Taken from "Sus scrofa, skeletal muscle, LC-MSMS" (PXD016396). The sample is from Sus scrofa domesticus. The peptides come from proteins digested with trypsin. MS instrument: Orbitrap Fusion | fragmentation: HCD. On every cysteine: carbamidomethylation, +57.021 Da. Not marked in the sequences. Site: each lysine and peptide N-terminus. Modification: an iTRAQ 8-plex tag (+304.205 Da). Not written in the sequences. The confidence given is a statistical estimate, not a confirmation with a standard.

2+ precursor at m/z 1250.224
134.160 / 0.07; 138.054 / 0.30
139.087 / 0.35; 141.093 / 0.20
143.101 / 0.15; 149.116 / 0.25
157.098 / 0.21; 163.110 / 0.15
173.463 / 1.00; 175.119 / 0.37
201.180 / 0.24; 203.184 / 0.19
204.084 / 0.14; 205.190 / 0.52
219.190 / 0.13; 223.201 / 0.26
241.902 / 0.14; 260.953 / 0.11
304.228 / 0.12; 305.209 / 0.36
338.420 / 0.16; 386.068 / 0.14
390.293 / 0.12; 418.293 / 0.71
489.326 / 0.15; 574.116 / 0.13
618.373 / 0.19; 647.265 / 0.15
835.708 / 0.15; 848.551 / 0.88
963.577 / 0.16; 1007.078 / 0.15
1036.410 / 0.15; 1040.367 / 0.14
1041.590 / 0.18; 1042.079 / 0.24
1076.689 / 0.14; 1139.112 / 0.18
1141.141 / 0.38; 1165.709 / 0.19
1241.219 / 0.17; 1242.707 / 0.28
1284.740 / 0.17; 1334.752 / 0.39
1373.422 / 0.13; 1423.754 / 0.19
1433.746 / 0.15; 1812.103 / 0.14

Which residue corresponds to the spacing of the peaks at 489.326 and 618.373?
Subtraction gives 129.047, which matches the residue mass of glutamate (E) (129.043).

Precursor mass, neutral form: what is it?
2498.433 Da [(m/z − 1.00728) × 2].

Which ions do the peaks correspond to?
[(175.12, "y1"), (305.21, "intact tag"), (390.29, "a1"), (418.29, "b1"), (489.33, "b2"), (618.37, "b3"), (848.55, "y4"), (963.58, "y5"), (1041.59, "y12++"), (1076.69, "y6"), (1165.71, "b5"), (1241.22, "parent-H2O++"), (1334.75, "y8"), (1423.75, "b7")]

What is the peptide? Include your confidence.
IAEKDEEIDQLKR
How sure: near certain

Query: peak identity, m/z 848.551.
m/z 848.551 is due to y4, that is, the last 4 residues (QLKR), charge 1+.

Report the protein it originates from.
Myosin-2 (MYH2, Q9TV63), residues 1580 to 1592; it is shared, with other genes numbering 10.